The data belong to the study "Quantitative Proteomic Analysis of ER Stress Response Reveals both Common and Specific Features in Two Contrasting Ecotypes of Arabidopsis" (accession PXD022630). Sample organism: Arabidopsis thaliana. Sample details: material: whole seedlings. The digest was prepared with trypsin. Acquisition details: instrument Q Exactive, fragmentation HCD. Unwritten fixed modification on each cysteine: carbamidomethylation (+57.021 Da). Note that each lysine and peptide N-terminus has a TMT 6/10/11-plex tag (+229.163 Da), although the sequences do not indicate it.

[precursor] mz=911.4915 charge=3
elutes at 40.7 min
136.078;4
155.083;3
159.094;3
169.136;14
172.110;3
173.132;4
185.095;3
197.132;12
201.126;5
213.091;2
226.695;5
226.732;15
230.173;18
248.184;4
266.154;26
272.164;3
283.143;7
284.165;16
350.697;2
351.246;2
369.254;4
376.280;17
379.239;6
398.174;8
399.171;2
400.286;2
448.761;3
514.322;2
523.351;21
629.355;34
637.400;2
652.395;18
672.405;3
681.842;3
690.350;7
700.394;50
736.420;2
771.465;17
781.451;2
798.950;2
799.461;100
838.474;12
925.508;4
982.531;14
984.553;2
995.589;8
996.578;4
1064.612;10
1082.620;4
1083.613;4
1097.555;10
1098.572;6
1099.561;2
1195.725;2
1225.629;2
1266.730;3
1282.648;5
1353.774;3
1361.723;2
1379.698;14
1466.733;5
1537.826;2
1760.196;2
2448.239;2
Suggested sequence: GLNDAVPVSIASPGQDGSWEFK (confidence 0.99)
Modified residues: only the fixed ones
Chemical formula: C117[13C]8H192N28[15N]2O38
Matched intensity: 88%
Bonds covered: 18 of 21
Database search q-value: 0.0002
Precursor neutral mass: 2731.453 Da
Residues whose order the peaks leave open: G1-L2, P7-V8, I10-A11
Fragment matches: 155.08: internal-PG, 159.09: immonium W, 169.14: internal-VP-CO, 173.13: internal-SI-CO, 185.10: internal-SP, 197.13: internal-VP, 201.13: internal-SI, 230.17: intact tag, 266.15: internal-PVS-H2O, 272.16: internal-SIA, 283.14: internal-PGQ, 284.17: internal-PVS, 376.28: y1+, 398.17: internal-PGQD, 399.17: internal-PGQD M+1, 400.29: b2+, 514.32: b3+, 523.35: y2+, 629.36: b4+, 652.40: y3+, 672.41: a5+, 681.84: y10-NH3++, 690.35: y10++, 700.39: b5+, 771.47: a6+, 781.45: b6-H2O+, 799.46: b6+, 838.47: y4+, 925.51: y5+, 982.53: y6+, 995.59: b8+, 996.58: b8+ M+1, 1064.61: b9-H2O+, 1082.62: b9+, 1083.61: b9+ M+1, 1097.56: y7+, 1098.57: y7+ M+1, 1099.56: y7+ M+2, 1225.63: y8+, 1266.73: b11+, 1282.65: y9+, 1353.77: b12+, 1379.70: y10+, 1466.73: y11+